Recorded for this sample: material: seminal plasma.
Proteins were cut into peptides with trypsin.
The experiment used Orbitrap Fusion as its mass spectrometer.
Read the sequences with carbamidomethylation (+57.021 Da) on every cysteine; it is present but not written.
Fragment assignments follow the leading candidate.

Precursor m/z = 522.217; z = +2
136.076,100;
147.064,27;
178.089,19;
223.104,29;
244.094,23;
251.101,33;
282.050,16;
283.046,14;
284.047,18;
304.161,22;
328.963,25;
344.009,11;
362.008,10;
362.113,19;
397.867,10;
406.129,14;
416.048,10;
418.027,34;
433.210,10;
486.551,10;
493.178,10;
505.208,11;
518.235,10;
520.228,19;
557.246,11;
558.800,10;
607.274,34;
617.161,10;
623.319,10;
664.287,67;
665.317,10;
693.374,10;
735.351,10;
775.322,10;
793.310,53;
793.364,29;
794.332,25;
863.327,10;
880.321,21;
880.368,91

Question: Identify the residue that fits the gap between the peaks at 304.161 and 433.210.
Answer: With a residue mass of 129.043, glutamate (E) matches the gap of 129.049.

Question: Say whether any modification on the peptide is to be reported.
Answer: None to report.

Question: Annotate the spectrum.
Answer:
304.161	y2
433.210	y3
520.228	y4
607.274	y5
664.287	y6
880.368	y8
251.101	b2
775.322	y7-H2O
863.327	y8-NH3
223.104	a2
136.076	Y immonium

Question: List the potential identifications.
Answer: YSEGSSEER
Confidence: near certain